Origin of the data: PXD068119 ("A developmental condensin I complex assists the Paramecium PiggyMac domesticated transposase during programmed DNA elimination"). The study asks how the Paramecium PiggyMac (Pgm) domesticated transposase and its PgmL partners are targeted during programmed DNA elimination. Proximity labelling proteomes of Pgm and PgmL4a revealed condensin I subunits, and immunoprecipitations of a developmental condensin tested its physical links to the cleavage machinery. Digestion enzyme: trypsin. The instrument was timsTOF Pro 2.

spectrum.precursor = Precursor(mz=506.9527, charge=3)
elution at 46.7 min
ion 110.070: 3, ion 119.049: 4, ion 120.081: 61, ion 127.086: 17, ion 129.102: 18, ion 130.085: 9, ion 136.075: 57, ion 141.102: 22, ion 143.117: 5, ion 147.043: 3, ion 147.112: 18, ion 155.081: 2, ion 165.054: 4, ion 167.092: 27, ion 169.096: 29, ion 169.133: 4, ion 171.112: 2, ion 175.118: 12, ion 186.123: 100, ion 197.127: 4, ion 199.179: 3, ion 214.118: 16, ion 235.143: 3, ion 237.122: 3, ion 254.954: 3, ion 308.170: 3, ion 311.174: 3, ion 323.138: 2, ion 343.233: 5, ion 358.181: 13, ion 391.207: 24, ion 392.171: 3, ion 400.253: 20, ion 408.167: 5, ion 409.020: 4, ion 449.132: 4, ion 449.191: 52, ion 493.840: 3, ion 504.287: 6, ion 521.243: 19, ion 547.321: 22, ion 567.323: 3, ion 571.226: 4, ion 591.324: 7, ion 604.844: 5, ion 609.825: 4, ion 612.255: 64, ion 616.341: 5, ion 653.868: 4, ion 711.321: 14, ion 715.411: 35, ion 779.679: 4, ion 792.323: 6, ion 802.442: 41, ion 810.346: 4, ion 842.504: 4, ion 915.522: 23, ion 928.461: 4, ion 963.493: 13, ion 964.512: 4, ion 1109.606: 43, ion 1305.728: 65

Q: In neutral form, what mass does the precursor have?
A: 1517.836 Da, found by subtracting 1.00728 from the m/z and multiplying the difference by 3.

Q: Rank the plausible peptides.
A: NVPVH(cam)ISPAFGPVK
Conf.: 0.90

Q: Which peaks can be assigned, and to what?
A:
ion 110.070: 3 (immonium H), ion 119.049: 4 (?), ion 120.081: 61 (immonium F), ion 127.086: 17 (internal GP-28), ion 129.102: 18 (y1-18), ion 130.085: 9 (y1-17), ion 136.075: 57 (?), ion 141.102: 22 (internal PA-28), ion 143.117: 5 (?), ion 147.043: 3 (?), ion 147.112: 18 (y1), ion 155.081: 2 (internal GP), ion 165.054: 4 (?), ion 167.092: 27 (?), ion 169.096: 29 (internal PA), ion 169.133: 4 (internal VP-28), ion 171.112: 2 (?), ion 175.118: 12 (?), ion 186.123: 100 (a2), ion 197.127: 4 (internal VP), ion 199.179: 3 (?), ion 214.118: 16 (b2), ion 235.143: 3 (?), ion 237.122: 3 (?), ion 254.954: 3 (?), ion 308.170: 3 (internal H(cam)I), ion 311.174: 3 (b3), ion 323.138: 2 (?), ion 343.233: 5 (y3), ion 358.181: 13 (?), ion 391.207: 24 (internal PVH(cam)), ion 392.171: 3 (?), ion 400.253: 20 (y4), ion 408.167: 5 (?), ion 409.020: 4 (?), ion 449.132: 4 (?), ion 449.191: 52 (?), ion 493.840: 3 (?), ion 504.287: 6 (internal PVH(cam)I), ion 521.243: 19 (?), ion 547.321: 22 (y5), ion 567.323: 3 (?), ion 571.226: 4 (?), ion 591.324: 7 (internal PVH(cam)IS), ion 604.844: 5 (y11^2), ion 609.825: 4 (?), ion 612.255: 64 (?), ion 616.341: 5 (?), ion 653.868: 4 (?), ion 711.321: 14 (?), ion 715.411: 35 (y7), ion 779.679: 4 (?), ion 792.323: 6 (?), ion 802.442: 41 (y8), ion 810.346: 4 (?), ion 842.504: 4 (?), ion 915.522: 23 (y9), ion 928.461: 4 (?), ion 963.493: 13 (?), ion 964.512: 4 (?), ion 1109.606: 43 (y10), ion 1305.728: 65 (y12)